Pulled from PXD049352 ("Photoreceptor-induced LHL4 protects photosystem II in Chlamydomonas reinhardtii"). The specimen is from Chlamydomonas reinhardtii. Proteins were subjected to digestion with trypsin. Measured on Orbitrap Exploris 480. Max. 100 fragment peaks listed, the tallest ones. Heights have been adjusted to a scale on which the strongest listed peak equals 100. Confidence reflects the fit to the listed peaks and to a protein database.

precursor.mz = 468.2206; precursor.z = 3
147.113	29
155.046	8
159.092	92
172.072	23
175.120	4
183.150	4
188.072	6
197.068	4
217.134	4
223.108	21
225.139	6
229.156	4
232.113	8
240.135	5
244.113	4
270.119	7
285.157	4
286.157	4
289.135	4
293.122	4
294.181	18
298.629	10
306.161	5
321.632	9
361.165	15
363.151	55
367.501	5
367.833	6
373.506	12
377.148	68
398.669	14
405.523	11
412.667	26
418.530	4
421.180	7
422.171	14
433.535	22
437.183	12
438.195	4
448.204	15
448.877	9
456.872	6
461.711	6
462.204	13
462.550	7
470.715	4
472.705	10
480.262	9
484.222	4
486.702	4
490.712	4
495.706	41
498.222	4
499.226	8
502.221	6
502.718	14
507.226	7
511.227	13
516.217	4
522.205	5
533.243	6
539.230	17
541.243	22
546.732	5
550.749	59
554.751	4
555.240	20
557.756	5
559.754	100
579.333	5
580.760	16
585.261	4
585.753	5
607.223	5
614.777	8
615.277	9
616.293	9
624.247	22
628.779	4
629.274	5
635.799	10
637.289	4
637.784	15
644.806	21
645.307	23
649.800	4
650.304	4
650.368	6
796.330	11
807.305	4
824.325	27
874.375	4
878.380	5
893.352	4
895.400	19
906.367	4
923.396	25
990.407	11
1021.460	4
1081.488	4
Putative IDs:
- NGIPFGEAVWFK with a calcium ion in place of two protons (+37.947 Da); the site is not settled (strong, 90%)
Fragment assignments:
| m/z | ion |
|---|---|
| 559.754 | y9++ |
| 159.092 | W immonium |
| 550.749 | y9-H2O++ |
| 147.113 | y1 |
| 824.325 | b8 |
| 923.396 | b9 |
| 172.072 | b2 |
| 645.307 | y11++ M+1 |
| 644.806 | y11++ |
| 895.400 | a9 |
| 294.181 | y2 |
| 502.718 | y8-NH3++ |
| 511.227 | y8++ |
| 373.506 | y9+++ |
| 796.330 | a8 |
| 635.799 | y11-H2O++ |
| 616.293 | y10++ |
| 480.262 | y3 |
| 155.046 | b2-NH3 |
| 462.550 | parent-NH3+++ |
| 502.221 | y8-H2O++ |
| 650.368 | y5 |
| 579.333 | y4 |
| 285.157 | b3 |
| 874.375 | y7 |
| 807.305 | b8-NH3 |
| 906.367 | b9-NH3 |